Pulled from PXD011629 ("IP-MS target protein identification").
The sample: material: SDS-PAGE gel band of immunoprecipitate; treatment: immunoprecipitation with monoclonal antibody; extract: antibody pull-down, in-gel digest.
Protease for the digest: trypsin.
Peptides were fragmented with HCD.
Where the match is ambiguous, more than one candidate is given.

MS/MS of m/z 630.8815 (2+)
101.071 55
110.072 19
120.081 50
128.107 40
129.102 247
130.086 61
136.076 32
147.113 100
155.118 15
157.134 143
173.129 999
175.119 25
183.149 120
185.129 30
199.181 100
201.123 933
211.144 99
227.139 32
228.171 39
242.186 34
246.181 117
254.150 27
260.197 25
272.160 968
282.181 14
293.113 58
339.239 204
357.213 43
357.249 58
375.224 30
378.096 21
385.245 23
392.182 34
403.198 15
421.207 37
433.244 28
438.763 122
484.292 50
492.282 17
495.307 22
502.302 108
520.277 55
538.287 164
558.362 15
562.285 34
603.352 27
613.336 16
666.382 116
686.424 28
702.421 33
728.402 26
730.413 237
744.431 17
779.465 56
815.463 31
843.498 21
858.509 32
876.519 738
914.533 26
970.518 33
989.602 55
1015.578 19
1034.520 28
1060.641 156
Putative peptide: TVAIPLKYEVK
Match confidence: 0.99
Elemental formula: C60H101N13O16
Monoisotopic mass: 1259.7489 Da
Precursor mass error: -0.4 ppm
Bond coverage: 9 of 10
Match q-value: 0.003
Protein: Integrin alpha-4 (ITGA4, P13612)
Location: 765-775
Species: Homo sapiens
Measured neutral mass: 1259.748 Da
Peptide ends: one end was not made by the enzyme
Order not shown by the fragments: T1-V2
Peak labels: y1-H2O at 129.102; y1-NH3 at 130.086; imm(Y) at 136.076; y1 at 147.113; AI-CO internal at 157.134; a2 at 173.129; IP-CO internal at 183.149; AI internal at 185.129; b2 at 201.123; IP internal at 211.144; y2-H2O at 228.171; LK internal at 242.186; y2 at 246.181; b3-H2O at 254.150; b3 at 272.160; AIP internal at 282.181; YE internal at 293.113; PLK internal at 339.239; y3-H2O at 357.213; a4 at 357.249; y3 at 375.224; b4 at 385.245; YEV internal at 392.182; KYE-H2O internal at 403.198; KYE internal at 421.207; y7++ at 438.763; y8++ at 495.307; PLKY internal at 502.302; y4-H2O at 520.277; y4 at 538.287; y5 at 666.382; PLKYEV internal at 730.413; y6 at 779.465; y7-H2O at 858.509; y7 at 876.519; y8 at 989.602; b9 at 1015.578; y9 at 1060.641